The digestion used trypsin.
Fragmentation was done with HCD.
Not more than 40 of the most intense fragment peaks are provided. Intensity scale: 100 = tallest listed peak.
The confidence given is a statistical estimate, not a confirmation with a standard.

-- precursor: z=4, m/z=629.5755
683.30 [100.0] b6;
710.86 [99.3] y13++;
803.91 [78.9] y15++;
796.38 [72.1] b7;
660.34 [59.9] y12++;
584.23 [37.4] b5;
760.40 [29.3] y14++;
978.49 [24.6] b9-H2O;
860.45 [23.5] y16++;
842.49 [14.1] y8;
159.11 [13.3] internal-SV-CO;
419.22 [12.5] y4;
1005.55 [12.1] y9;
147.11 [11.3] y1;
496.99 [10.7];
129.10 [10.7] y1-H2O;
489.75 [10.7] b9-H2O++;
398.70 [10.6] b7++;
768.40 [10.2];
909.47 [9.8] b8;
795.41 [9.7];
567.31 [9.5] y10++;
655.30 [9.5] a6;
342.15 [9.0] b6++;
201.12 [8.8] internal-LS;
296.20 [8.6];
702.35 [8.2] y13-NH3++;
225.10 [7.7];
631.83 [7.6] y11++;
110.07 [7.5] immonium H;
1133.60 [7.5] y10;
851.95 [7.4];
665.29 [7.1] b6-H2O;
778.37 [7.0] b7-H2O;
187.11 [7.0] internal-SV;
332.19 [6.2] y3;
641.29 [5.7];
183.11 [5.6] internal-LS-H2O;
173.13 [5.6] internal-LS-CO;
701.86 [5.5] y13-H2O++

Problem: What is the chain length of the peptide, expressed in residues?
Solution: Residues: 23.

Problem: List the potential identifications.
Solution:
* [+42.0106]-HSSTEVLLSVTGEQYGRPISGQK, 0.99

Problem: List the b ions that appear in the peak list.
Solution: b5, b6, b7 and b8.

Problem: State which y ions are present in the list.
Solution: y1, y3, y4, y8, y9, y10, y11, y12, y13, y14, y15 and y16.

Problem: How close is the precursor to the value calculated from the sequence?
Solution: The deviation from the calculated m/z of 629.5751 is +0.6 ppm.